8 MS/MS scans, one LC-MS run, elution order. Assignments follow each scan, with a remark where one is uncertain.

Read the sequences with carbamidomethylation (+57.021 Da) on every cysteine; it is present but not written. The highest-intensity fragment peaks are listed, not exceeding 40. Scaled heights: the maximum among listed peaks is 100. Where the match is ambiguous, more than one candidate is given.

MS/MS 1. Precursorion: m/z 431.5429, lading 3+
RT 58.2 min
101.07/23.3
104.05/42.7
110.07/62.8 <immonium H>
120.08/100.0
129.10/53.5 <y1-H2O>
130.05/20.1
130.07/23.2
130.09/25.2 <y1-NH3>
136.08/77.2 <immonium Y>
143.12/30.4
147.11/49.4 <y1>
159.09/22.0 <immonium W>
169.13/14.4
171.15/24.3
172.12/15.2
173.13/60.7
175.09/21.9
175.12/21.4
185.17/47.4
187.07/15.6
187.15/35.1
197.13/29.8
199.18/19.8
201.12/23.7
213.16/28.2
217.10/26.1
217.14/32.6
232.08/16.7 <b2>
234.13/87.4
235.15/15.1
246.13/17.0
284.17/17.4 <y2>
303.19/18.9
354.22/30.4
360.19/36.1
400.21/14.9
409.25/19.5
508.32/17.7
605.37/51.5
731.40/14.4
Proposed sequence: ACIVYTWDHK (good, 90%)
Calculated monoisotopic mass: 1291.6019 Da | Backbone bonds with an ion: 3 of 9 | Organism: Candida albicans

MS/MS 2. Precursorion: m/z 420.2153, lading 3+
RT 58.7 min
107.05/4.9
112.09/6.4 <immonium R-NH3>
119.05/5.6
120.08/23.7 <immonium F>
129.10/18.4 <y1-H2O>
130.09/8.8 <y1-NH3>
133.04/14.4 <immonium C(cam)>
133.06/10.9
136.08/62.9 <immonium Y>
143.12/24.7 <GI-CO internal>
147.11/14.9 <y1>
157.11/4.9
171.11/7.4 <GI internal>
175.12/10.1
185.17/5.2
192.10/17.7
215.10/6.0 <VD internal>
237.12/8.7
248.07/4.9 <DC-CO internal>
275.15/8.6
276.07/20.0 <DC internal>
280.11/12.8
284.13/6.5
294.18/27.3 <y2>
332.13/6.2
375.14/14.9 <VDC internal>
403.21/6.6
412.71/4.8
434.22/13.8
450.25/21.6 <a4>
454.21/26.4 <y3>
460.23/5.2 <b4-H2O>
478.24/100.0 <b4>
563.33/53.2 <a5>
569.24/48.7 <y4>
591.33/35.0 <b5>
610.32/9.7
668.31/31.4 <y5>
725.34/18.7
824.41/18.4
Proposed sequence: RYTGIVDCFK (good, 90%)
Calculated monoisotopic mass: 1257.6176 Da | Backbone bonds with an ion: 6 of 9

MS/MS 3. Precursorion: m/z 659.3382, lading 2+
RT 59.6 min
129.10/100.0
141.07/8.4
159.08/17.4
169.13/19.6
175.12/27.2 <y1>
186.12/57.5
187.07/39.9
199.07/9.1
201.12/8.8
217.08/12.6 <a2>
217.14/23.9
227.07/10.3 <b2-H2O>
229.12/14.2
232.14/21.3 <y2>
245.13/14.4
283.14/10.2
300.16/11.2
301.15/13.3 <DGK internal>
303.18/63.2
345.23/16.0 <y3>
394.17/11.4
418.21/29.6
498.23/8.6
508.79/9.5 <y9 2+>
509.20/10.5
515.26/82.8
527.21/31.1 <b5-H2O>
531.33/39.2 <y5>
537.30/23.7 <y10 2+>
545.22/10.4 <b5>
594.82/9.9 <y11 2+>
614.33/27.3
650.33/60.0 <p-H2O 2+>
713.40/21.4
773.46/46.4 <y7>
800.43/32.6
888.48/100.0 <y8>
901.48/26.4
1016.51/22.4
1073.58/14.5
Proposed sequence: EDGKDIESVIGR (firm, 99%)
Calculated monoisotopic mass: 1316.6572 Da | Backbone bonds with an ion: 9 of 11 | Organism: Candida albicans

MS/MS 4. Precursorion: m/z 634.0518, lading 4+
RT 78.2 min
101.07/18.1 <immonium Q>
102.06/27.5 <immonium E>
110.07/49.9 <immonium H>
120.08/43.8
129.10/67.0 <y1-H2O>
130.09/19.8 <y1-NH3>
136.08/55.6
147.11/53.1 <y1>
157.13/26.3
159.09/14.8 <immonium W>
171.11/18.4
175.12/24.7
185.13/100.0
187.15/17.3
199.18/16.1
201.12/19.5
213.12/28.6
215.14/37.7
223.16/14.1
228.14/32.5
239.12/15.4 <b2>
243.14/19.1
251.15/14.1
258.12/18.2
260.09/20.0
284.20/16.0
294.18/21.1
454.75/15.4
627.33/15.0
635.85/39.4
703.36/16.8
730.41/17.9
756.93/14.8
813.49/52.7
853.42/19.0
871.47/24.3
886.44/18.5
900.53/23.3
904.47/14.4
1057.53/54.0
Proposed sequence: THDDSLEDEINAHWVDRPQQK (tentative, 60%)

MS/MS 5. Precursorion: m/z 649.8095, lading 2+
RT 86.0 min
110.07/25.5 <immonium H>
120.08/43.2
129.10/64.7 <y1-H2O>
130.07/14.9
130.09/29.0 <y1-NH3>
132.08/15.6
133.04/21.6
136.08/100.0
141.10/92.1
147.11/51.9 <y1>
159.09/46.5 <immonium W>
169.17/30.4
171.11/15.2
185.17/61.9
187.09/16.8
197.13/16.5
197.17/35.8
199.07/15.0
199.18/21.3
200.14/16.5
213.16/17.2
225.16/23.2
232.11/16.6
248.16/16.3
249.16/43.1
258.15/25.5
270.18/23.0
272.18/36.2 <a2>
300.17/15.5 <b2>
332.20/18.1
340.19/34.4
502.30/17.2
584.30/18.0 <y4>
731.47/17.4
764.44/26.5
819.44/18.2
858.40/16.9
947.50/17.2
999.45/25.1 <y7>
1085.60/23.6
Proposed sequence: LWNWDHNWK (good, 90%)
Calculated monoisotopic mass: 1297.5992 Da | Backbone bonds with an ion: 3 of 8 | Organism: Candida albicans

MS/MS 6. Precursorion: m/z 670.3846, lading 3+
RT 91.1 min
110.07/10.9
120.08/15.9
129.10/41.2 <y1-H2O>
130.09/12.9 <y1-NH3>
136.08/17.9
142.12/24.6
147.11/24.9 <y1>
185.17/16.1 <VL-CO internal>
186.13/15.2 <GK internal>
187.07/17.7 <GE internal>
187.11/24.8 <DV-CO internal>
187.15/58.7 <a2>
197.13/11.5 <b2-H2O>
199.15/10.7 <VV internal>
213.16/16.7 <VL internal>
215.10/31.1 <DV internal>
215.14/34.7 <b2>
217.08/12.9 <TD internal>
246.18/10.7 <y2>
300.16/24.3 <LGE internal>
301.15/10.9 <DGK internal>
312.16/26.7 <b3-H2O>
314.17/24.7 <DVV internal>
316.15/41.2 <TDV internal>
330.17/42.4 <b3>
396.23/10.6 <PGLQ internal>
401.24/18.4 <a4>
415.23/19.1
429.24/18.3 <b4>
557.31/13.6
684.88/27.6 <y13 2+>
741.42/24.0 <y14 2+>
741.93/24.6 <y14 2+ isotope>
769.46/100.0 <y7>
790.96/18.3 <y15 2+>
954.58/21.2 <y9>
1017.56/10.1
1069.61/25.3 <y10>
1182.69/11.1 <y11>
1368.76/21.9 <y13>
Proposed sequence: ITDVVLGEIDGKPGLQQVK (firm, 99%)
Calculated monoisotopic mass: 2008.1205 Da | Backbone bonds with an ion: 11 of 18 | Organism: Candida albicans

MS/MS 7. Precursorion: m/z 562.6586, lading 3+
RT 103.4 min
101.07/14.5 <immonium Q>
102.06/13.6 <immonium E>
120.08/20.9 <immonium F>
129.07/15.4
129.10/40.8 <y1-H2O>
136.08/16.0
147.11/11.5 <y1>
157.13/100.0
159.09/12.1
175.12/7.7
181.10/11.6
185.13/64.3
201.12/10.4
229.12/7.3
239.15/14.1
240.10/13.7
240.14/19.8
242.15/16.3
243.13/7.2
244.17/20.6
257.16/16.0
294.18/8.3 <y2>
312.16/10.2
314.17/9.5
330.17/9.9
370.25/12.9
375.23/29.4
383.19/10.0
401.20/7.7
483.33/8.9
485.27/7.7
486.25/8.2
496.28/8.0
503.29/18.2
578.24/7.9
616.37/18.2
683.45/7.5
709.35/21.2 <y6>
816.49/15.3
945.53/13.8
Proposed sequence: LPDKLPSLIGETQFK (tentative, 60%)

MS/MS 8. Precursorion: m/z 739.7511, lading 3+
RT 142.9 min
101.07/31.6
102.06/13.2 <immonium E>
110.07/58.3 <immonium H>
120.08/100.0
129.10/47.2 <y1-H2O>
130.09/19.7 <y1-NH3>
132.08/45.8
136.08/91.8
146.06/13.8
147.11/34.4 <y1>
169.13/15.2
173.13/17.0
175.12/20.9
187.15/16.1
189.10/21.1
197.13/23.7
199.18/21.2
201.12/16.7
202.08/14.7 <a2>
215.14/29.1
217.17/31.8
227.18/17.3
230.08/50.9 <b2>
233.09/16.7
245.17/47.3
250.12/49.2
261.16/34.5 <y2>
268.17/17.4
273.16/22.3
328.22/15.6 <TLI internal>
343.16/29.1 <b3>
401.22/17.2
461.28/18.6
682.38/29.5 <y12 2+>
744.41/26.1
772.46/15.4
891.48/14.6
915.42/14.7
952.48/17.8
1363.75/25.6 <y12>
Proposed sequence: NDLATLIIPVISNHVNELNK (good, 90%)
Calculated monoisotopic mass: 2216.2165 Da | Backbone bonds with an ion: 5 of 19 | Organism: Candida albicans

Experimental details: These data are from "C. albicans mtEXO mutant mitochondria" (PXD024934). Material from Candida albicans was analysed. Recorded for this sample: material: isolated mitochondria; extract: FASP trypsin digest. Peptides were produced with trypsin as the protease. Instrument: LTQ Orbitrap Elite (fragmentation by HCD).